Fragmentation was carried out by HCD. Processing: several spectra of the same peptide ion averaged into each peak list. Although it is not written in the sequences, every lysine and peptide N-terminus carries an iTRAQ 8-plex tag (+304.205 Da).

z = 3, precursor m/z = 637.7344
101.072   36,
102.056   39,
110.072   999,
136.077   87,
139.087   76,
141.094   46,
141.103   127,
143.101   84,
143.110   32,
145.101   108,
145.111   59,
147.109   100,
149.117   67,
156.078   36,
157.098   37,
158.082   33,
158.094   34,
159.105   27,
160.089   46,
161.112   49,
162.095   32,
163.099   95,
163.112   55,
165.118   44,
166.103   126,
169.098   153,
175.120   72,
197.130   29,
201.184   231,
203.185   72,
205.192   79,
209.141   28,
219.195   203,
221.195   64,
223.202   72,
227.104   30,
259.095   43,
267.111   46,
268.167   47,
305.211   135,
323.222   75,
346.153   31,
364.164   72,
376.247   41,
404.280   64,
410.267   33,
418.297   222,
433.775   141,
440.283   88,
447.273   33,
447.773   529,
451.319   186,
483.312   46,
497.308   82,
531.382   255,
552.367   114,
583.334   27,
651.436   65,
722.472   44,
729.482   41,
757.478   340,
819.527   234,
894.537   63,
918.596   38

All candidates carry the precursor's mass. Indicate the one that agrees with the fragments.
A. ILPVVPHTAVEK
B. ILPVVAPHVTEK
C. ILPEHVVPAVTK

C, sequence ILPEHVVPAVTK. Matches (b and y ions) = 3 for A, 3 for B and 13 for C.

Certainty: 99%
Peak annotations:
110.072	immonium H
447.773	b5++
757.478	b4
531.382	b2
819.527	y5
418.297	b1
451.319	y1
169.098	int(PA)
305.211	intact tag
141.103	int(PA-CO)
552.367	y2
497.308	b6++
364.164	int(PEH)
651.436	y3
894.537	b5
268.167	int(VPA)
267.111	int(EH)
722.472	y4
729.482	a4
102.056	immonium E
918.596	y6
410.267	y5++
346.153	int(PEH-H2O)
227.104	int(PE)
197.130	int(VP)